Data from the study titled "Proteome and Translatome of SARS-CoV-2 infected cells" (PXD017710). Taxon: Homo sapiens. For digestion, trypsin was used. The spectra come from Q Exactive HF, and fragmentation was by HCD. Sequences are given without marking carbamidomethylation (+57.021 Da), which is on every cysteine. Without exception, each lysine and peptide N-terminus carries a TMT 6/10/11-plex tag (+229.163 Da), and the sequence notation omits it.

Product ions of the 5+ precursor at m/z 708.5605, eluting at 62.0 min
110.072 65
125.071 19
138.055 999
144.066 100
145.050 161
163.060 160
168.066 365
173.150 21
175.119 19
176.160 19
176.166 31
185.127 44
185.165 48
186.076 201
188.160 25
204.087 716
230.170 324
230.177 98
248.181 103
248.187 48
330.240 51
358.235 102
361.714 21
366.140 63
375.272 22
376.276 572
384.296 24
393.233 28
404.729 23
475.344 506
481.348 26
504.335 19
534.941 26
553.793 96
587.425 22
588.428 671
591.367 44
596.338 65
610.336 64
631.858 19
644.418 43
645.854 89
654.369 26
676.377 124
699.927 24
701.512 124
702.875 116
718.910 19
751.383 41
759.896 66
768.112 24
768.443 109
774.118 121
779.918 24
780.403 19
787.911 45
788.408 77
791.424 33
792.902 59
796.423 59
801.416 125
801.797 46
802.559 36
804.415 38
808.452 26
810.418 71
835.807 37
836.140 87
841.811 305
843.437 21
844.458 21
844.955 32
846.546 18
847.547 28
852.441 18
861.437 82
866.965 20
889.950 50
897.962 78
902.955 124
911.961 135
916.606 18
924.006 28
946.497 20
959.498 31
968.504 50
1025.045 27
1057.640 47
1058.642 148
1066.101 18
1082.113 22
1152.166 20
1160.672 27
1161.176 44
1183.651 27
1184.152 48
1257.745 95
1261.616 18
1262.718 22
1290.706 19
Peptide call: YTGTRPSNLAN(+1216.42)NTILVK selected as M+2
Conf.: 90%
Chemical formula: C143[13C]8H252N28[15N]2O65
Monoisotopic mass: 3535.7545 Da
Share of listed intensity explained: 64%
Precursor neutral mass: 3537.766 Da (M+2 peak)
Peak annotations:
mz,ion
376.276,y1
475.344,y2
588.428,y3
701.512,y4
802.559,y5
916.606,y6
393.233,b1
808.452,b5
404.729,b5 2+
553.793,b8 2+
610.336,b9 2+
1290.706,b10
645.854,b10 2+
702.875,b11 2+
759.896,b12 2+
810.418,b13 2+
866.965,b14 2+
791.424,b5-NH3
751.383,b12-NH3 2+
801.416,b13-H2O 2+
138.055,HexNAc fragment
144.066,HexNAc fragment
168.066,HexNAc-2H2O
186.076,HexNAc-H2O
204.087,HexNAc
366.140,HexHexNAc
774.118,Y0 3+
841.811,Y1 3+
1160.672,Y0 2+
185.127,int. LA
230.170,whole tag
1161.176,Y0 2+ iso1